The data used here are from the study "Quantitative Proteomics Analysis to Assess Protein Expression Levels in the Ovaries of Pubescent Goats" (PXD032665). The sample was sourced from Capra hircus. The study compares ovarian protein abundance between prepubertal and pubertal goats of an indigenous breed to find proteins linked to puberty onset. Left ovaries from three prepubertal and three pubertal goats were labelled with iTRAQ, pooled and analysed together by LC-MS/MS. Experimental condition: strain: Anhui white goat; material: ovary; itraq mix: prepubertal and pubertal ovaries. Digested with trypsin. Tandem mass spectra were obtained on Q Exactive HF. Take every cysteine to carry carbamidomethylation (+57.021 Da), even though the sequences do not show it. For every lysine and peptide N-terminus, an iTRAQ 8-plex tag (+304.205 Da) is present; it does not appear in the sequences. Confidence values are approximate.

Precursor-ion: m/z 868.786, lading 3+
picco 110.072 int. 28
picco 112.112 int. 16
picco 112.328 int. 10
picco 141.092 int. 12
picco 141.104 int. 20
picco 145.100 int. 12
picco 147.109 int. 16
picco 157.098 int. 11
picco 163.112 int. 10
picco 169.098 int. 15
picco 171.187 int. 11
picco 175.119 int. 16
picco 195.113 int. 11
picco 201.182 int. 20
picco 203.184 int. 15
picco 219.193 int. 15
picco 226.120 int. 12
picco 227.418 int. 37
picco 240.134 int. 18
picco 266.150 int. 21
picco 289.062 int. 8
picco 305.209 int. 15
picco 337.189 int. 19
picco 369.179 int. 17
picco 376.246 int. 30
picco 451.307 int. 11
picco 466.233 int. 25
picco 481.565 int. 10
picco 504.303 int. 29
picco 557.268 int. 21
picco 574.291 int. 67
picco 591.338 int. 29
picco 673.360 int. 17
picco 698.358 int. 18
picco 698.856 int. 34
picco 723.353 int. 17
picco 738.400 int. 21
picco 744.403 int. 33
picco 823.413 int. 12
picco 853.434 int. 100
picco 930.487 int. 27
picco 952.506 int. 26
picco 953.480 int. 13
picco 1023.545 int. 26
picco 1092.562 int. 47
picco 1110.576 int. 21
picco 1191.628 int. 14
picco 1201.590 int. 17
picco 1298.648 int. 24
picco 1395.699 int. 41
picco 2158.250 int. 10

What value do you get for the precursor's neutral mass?
The m/z less the proton mass (1.00728), all multiplied by 3, is 2603.336 Da.

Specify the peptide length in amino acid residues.
22 residues.

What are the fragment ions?
* 175.119 = y1
* 574.291 = y5
* 673.360 = y6
* 337.189 = y6^2
* 744.403 = y7
* 930.487 = y8
* 1201.590 = y11
* 1298.648 = y12
* 1395.699 = y13
* 698.358 = y13^2
* 376.246 = b1
* 504.303 = b2
* 591.338 = b3
* 738.400 = b4
* 853.434 = b5
* 952.506 = b6
* 1023.545 = b7
* 1110.576 = b8
* 557.268 = y5-NH3
* 1092.562 = b8-H2O
* 1191.628 = b9-H2O
* 141.104 = PA-CO internal
* 169.098 = PA internal
* 195.113 = PP internal
* 226.120 = PQ internal
* 240.134 = PAA internal
* 266.150 = PPA internal
* 369.179 = PAAE internal

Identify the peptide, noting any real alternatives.
AQSFDVASVPPAAEWAVPQSSR
Reliability: very strong

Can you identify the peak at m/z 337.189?
m/z 337.189: y6^2, the last 6 residues (VPQSSR), charge 2+.

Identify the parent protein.
Intersectin-1 (A0A8C2N895), residues 201 to 222 (shared; other genes: 6).

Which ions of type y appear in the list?
y1, y5, y6, y7, y8, y11, y12 and y13.

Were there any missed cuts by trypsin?
The peptide contains none.